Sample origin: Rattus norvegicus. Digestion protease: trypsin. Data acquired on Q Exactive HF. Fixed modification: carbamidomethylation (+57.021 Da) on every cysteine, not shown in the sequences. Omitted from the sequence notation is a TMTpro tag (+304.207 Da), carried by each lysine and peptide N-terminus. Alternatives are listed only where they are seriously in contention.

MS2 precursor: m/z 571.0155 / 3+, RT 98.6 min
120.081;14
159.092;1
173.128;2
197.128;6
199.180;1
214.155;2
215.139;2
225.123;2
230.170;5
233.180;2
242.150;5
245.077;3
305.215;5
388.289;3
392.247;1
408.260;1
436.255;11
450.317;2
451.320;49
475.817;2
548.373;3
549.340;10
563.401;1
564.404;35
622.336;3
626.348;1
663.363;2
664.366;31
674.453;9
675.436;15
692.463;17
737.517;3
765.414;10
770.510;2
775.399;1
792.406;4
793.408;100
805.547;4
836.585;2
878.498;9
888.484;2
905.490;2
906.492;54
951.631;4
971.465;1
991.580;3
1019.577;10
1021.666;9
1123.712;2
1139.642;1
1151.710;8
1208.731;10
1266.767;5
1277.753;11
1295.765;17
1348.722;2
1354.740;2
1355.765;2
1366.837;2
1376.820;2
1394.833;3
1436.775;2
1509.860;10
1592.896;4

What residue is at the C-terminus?
Lysine (K).

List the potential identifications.
MLDELLQLK (near certain)

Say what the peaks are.
- internal LQ-28, 214.155
- internal LQ, 242.150
- internal DE, 245.077
- cleaved tag, 305.215
- a1, 408.260
- b1, 436.255
- y1, 451.320
- b2, 549.340
- y2, 564.404
- b3, 664.366
- y3-18, 674.453
- y3-17, 675.436
- y3, 692.463
- a4, 765.414
- b4-18, 775.399
- b4, 793.408
- y4, 805.547
- a5, 878.498
- b5-18, 888.484
- b5, 906.492
- a6, 991.580
- b6, 1019.577

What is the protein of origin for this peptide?
T-complex protein 1 subunit eta (Cct7, A0A8I6AR12), residues 185 to 193; number of other genes with the same peptide: 1.

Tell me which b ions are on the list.
b1, b2, b3, b4, b5 and b6.

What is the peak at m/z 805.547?
The peak at m/z 805.547 is assigned to y4, which represents the last 4 residues (LQLK), charge 1+.

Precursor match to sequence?
Against the calculated m/z of 571.0155, the error is 0.0 ppm.